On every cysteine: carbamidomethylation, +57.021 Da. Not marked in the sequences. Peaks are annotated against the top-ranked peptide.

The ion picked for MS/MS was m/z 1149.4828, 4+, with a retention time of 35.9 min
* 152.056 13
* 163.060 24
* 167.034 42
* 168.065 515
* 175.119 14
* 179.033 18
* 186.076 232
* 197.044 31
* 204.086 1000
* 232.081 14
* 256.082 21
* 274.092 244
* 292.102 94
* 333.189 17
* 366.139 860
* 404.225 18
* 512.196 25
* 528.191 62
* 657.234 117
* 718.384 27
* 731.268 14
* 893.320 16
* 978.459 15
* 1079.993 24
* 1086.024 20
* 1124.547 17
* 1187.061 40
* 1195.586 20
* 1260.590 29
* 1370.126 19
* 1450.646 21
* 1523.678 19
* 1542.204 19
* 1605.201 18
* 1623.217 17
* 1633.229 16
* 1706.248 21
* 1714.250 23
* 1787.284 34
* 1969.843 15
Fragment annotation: {"175.119": "y1", "333.189": "y3", "404.225": "y4", "718.384": "y7", "1124.547": "y10", "1195.586": "y11", "978.459": "y18^2", "168.065": "oxonium HexNAc-2H2O", "186.076": "oxonium HexNAc-H2O", "204.086": "oxonium HexNAc", "274.092": "oxonium NeuAc-H2O", "292.102": "oxonium NeuAc", "366.139": "oxonium HexHexNAc", "512.196": "oxonium HexHexNAcFuc", "528.191": "oxonium Hex2HexNAc", "657.234": "oxonium HexHexNAcNeuAc", "1187.061": "Y1^2", "1450.646": "Y4^2"}
Putative peptide: ITPNNN[Glycan:HexNAc5Hex6Fuc1NeuAc1]GTYACFVSNLATGR, 90%
Mods: an N-glycan of composition HexNAc5Hex6Fuc1NeuAc1 on N6
Monoisotopic mass: 4593.8944 Da
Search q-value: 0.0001
Precursor neutral mass: 4593.902 Da

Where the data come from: The protease used was trypsin. Precursor fragmentation: HCD.